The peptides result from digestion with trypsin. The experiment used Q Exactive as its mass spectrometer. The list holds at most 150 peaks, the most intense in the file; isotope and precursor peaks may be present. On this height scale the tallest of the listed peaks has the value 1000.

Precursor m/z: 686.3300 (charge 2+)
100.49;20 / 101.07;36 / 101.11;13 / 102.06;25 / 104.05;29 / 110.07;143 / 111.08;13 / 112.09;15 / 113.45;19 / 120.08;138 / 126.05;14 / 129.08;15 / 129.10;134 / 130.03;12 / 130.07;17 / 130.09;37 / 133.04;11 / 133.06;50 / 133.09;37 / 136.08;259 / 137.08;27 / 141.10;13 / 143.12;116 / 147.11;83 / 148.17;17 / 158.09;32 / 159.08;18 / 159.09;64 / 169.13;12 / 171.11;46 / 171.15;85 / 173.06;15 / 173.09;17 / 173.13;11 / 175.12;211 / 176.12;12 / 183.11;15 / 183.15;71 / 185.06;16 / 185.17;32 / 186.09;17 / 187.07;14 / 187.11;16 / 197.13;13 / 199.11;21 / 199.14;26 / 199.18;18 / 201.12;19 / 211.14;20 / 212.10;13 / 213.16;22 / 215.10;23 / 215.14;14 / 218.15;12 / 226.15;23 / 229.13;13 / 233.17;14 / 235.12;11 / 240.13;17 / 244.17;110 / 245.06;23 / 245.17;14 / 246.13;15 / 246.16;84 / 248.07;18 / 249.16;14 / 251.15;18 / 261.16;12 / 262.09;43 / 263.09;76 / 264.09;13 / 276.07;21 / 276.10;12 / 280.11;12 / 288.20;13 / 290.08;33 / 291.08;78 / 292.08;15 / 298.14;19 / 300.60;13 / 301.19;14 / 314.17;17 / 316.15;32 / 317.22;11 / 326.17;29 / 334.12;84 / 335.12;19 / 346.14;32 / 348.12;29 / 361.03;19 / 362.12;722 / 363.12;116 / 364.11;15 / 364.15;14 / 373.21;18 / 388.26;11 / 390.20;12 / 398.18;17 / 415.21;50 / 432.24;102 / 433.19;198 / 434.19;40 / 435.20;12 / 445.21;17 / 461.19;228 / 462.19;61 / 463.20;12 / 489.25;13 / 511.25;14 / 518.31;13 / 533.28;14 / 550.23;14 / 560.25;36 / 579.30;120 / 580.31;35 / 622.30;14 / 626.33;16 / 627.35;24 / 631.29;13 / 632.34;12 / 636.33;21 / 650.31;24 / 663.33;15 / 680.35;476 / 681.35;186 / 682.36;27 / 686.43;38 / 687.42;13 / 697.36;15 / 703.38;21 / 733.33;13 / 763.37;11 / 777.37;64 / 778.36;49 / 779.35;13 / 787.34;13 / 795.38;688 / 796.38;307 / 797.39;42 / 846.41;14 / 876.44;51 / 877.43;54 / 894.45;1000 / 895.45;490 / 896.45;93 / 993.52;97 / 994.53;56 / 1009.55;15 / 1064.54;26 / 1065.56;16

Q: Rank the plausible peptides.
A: C(+57.02)FAVVDTFWAR
Posterior probability: 99%

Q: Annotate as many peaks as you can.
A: 894.45 y7, 795.38 y6, 895.45 y7 iso1, 680.35 y5, 796.38 y6 iso1, 175.12 y1, 681.35 y5 iso1, 120.08 immonium F, 579.30 y4, 143.12 AV-CO internal, 432.24 y3, 993.52 y8, 896.45 y7 iso2, 171.15 VV-CO internal, 246.16 y2, 777.37 y6-H2O, 159.09 immonium W, 994.53 y8 iso1, 876.44 y7-H2O, 415.21 y3-NH3, 171.11 AV internal, 797.39 y6 iso2, 580.31 y4 iso1, 316.15 VDT internal, 158.09 y1-NH3, 682.36 y5 iso2, 199.14 VV internal, 1064.54 y9, 215.10 VD internal, 298.14 VDT-H2O internal, 314.17 VVD internal, 187.11 VD-CO internal, 663.33 y5-NH3, 112.09 immonium R-NH3, 550.23 DTFW internal, 229.13 y2-NH3, 280.11 a2, 176.12 y1 iso1, 133.04 a1

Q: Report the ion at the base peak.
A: m/z 894.45 is identified as y7, representing the last 7 residues (VDTFWAR), charge 1+.

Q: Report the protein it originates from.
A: Calsequestrin (M513_06089, A0A085M6X7), residues 200 to 210 (not unique: other genes encoding it, 1).